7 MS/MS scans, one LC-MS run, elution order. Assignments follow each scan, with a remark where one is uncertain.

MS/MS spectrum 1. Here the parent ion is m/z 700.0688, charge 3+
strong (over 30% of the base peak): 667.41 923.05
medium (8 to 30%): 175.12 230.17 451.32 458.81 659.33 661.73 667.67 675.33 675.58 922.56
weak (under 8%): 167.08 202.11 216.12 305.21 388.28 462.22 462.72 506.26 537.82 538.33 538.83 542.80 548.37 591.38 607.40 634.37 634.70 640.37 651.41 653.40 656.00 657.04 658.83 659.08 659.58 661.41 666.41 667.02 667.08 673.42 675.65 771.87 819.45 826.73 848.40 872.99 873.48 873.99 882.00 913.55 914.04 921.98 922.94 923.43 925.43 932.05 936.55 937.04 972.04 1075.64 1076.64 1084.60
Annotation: y1 175.12 | y5^2+ 458.81 | y8^2+ 640.37 | b4 819.45 | y8-H3PO4^2+ 591.38 | b7-H3PO4 1084.60 | b7-H3PO4^2+ 542.80 | b11-H3PO4^2+ 913.55 | p-H3PO4^3+ 667.41 | intact tag 305.21
Top hit: [TMTpro]-RQTEPVS[Phospho]PVLK[TMTpro]R
Confidence in the match: 0.90
Calculated monoisotopic mass: 2097.1957 Da
Explained intensity: 32%
Precursor neutral mass: 2097.185 Da

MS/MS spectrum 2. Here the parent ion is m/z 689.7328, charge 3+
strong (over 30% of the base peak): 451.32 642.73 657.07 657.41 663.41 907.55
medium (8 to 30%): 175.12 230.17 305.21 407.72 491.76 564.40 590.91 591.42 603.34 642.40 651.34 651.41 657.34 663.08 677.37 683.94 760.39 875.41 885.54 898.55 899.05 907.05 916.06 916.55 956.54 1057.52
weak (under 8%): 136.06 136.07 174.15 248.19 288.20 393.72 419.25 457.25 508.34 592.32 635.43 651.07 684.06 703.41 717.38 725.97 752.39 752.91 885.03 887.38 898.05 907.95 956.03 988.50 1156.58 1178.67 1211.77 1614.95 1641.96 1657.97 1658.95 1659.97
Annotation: y1 451.32 | y2 564.40 | y3 635.43 | y5^2+ 590.91 | y7^2+ 683.94 | b1 419.25 | b5 887.38 | b8^2+ 752.39 | b3-H3PO4 603.34 | b6-H2O^2+ 651.34 | b8-H3PO4^2+ 703.41 | p-H3PO4^3+ 657.07 | p-NH3^3+ 684.06 | intact tag 305.21 | y5^2+ isotope 591.42 | p-H3PO4^3+ isotope 657.41
Top hit: [TMTpro]-NT[Phospho]TADK[TMTpro]LAIK[TMTpro]
Confidence in the match: 0.50
Alternative assignments: [TMTpro]-NTT[Phospho]ADK[TMTpro]LAIK[TMTpro] [0.50]
The peaks do not settle the modification site.
Precursor neutral mass: 2066.177 Da

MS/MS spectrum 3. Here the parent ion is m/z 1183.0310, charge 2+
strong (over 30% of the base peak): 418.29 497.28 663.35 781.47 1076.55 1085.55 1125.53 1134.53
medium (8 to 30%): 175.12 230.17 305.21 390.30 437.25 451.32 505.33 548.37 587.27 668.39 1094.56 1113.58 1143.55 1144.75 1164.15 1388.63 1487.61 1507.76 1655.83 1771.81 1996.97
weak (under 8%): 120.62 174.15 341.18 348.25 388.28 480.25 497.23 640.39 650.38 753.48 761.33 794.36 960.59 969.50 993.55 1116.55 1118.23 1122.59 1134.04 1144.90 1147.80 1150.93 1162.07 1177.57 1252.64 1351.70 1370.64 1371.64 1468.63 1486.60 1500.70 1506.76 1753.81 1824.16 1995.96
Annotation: y1 175.12 | y4 497.28 | y6 761.33 | b1 418.29 | b2 505.33 | b3 668.39 | b4 781.47 | b6 993.55 | b7 1122.59 | y4-NH3 480.25 | y6-H3PO4 663.35 | y13-H3PO4 1486.60 | b3-H2O 650.38 | b11-H3PO4 1506.76 | a1 390.30 | a3 640.39 | a4 753.48 | p-H3PO4^2+ 1134.04 | intact tag 305.21 | y13-H3PO4 isotope 1487.61
Top hit: [TMTpro]-ISYIPDEEVSS[Phospho]PS[Phospho]PPQR
Confidence in the match: 0.85
Alternative assignments: [TMTpro]-ISYIPDEEVS[Phospho]SPS[Phospho]PPQR [0.10]
The peaks do not settle the modification site.
Calculated monoisotopic mass: 2364.0612 Da
Explained intensity: 40%
Precursor neutral mass: 2364.047 Da

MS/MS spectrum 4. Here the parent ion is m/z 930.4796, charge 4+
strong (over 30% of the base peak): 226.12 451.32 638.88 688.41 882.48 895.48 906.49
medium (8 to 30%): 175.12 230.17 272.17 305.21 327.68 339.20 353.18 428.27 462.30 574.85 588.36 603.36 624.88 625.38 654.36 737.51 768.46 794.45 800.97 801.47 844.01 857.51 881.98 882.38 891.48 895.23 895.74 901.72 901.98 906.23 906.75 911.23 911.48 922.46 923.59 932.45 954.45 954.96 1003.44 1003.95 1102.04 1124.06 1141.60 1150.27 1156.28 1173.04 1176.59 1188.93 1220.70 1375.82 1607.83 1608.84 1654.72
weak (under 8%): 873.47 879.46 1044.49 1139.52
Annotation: y1 175.12 | y2 272.17 | y3 428.27 | y5 654.36 | y5^2+ 327.68 | y18^2+ 1003.44 | b1 737.51 | b2 923.59 | b2^2+ 462.30 | b4^2+ 574.85 | b5^2+ 603.36 | b6^2+ 638.88 | b7 1375.82 | b7^2+ 688.41 | b9^2+ 800.97 | b10^2+ 857.51 | y18-H3PO4^2+ 954.45 | int PQL 339.20 | int PPSA 353.18 | intact tag 305.21
Top hit: [TMTpro]-K[TMTpro]WPQGAVPQLPPSAPATSEMTTT[Phospho]PERPR
Confidence in the match: 0.45
Alternative assignments: [TMTpro]-K[TMTpro]WPQGAVPQLPPS[Phospho]APATSEMTTTPERPR [0.15]; [TMTpro]-K[TMTpro]WPQGAVPQLPPSAPATS[Phospho]EMTTTPERPR [0.10]; [TMTpro]-K[TMTpro]WPQGAVPQLPPSAPATSEMTT[Phospho]TPERPR [0.05]
The peaks do not settle the modification site.
Precursor neutral mass: 3717.889 Da

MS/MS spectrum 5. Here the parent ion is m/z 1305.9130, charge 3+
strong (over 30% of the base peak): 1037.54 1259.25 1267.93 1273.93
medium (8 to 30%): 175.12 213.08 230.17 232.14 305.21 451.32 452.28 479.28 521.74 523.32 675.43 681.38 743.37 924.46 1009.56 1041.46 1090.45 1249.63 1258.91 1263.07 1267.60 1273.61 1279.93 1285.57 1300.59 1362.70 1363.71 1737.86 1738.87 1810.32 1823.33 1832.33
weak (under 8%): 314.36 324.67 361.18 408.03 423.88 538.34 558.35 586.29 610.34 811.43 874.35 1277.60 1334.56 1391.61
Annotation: y1 175.12 | y2 232.14 | y3 361.18 | y6 743.37 | b1 452.28 | b2 523.32 | b3 610.34 | b4 681.38 | b6 924.46 | b7 1037.54 | b9 1249.63 | b10 1362.70 | b13 1737.86 | y9-H3PO4^2+ 521.74 | a7 1009.56 | intact tag 305.21 | b10 isotope 1363.71 | b13 isotope 1738.87
Top hit: [TMTpro]-FASAENIPDLPYDYSSSLESVADETS[Phospho]PEREGR
Confidence in the match: 0.75
Alternative assignments: [TMTpro]-FASAENIPDLPYDYSSSLESVADET[Phospho]SPEREGR [0.05]
The peaks do not settle the modification site.
Precursor neutral mass: 3914.717 Da

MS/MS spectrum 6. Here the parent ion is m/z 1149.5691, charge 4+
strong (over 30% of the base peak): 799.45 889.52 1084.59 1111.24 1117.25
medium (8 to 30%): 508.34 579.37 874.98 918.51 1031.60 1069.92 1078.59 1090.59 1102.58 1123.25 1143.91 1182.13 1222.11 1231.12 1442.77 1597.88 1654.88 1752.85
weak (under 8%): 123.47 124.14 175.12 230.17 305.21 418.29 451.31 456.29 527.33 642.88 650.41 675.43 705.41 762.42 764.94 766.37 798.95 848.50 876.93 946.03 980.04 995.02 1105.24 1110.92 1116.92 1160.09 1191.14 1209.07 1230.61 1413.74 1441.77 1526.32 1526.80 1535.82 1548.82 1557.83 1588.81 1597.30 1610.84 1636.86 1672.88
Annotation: y1 451.31 | y2 508.34 | y3 579.37 | y4 650.41 | y6 848.50 | b4 705.41 | b5 762.42 | b12^2+ 874.98 | b14^2+ 980.04 | b23^2+ 1413.74 | intact tag 305.21
Top hit: [TMTpro]-EGITGPPADSSK[TMTpro]PIGPDDAIDALSSDFTC[Carbamidomethyl]GS[Phospho]PTAAGK[TMTpro]
Confidence in the match: 0.70
Alternative assignments: [TMTpro]-EGITGPPADSSK[TMTpro]PIGPDDAIDALSS[Phospho]DFTC[Carbamidomethyl]GSPTAAGK[TMTpro] [0.05]; [TMTpro]-EGITGPPADSSK[TMTpro]PIGPDDAIDALS[Phospho]SDFTC[Carbamidomethyl]GSPTAAGK[TMTpro] [0.05]; [TMTpro]-EGITGPPADSSK[TMTpro]PIGPDDAIDALSSDFT[Phospho]C[Carbamidomethyl]GSPTAAGK[TMTpro] [0.05]
The peaks do not settle the modification site.
Precursor neutral mass: 4594.247 Da

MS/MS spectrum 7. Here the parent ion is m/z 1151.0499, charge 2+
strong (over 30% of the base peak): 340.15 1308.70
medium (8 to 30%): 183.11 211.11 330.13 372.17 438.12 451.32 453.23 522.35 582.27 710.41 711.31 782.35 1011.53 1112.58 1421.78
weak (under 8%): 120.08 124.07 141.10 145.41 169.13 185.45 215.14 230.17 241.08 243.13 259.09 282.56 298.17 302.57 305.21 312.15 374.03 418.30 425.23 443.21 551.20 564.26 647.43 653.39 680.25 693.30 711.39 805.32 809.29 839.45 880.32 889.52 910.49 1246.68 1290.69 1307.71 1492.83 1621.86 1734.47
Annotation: y1 451.32 | y2 522.35 | y3 653.39 | y4 710.41 | y5 839.45 | y6 910.49 | y7 1011.53 | y8 1112.58 | y10 1308.70 | y11 1421.78 | y11^2+ 711.39 | y12 1492.83 | y13 1621.86 | b3 438.12 | b4 551.20 | b5 680.25 | b6 809.29 | b7 880.32 | y10-H2O 1290.69 | b2-H3PO4 211.11 | b3-H3PO4 340.15 | b4-H3PO4 453.23 | b5-H3PO4 582.27 | b6-H3PO4 711.31 | b7-H3PO4 782.35 | int EL-CO 215.14 | int EE-H2O 241.08 | int EL 243.13 | int EE 259.09 | int PVT 298.17 | int EEA 330.13 | int ELE 372.17 | int LEEA 443.21 | intact tag 305.21
Top hit: [Acetyl]-S[Phospho]VELEEALPVTTAEGMAK[TMTpro]
Confidence in the match: 0.99
Calculated monoisotopic mass: 2300.1183 Da
Explained intensity: 85%
Precursor neutral mass: 2300.085 Da

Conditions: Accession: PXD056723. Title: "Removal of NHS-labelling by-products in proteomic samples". The study covers Homo sapiens and Bos taurus. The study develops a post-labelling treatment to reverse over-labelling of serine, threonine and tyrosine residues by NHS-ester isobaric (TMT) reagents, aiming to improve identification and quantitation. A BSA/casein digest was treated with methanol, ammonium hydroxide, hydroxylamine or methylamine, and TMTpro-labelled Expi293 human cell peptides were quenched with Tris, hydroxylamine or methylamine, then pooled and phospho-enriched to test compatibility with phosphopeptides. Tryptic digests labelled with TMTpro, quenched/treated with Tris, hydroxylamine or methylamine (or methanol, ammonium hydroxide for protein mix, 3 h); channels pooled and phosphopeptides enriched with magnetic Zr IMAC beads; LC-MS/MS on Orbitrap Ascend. Conditions of this sample: strain: Expi293; material: cell line tryptic peptides; treatment: pooled quench conditions; extract: phosphopeptide enriched (Zr IMAC); pooled channels: Tris, hydroxylamine, methylamine quench. Proteins were digested with trypsin. Instrument used: Orbitrap Ascend. Fragmentation used: HCD.